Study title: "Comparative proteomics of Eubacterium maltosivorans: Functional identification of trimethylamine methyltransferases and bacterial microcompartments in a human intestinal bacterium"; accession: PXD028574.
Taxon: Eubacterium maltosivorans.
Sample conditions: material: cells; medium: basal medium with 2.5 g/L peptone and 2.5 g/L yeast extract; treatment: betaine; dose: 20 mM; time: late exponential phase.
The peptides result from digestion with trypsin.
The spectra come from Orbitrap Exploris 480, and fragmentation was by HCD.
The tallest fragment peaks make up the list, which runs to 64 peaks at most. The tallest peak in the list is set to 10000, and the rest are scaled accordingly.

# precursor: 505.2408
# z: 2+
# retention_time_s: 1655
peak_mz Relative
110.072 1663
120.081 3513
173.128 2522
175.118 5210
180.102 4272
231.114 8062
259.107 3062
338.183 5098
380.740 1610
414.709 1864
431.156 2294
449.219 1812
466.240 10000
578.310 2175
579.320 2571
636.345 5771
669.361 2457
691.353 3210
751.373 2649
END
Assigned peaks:
  175.118 y1
  338.183 y2
  466.240 y3
  579.320 y4
  636.345 y5
  751.373 y6
  259.107 b2
  431.156 b4
  231.114 a2
  120.081 imm F
Putative peptide: [Gln->pyro-Glu]-QFDGLQYR
Assignment confidence: confident
Modified residues: cyclisation to pyroglutamate on the N-terminus
Chemical formula: C46H64N12O14
Monoisotopic mass: 1008.4665 Da
Mass error: +0.5 ppm
Intensity explained: 69%
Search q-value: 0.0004
Protein: Pyruvate:ferredoxin oxidoreductase (nifJ, A0A4P9C5U9)
Residues: 732-739
Stretches of unproven order: Q1-F2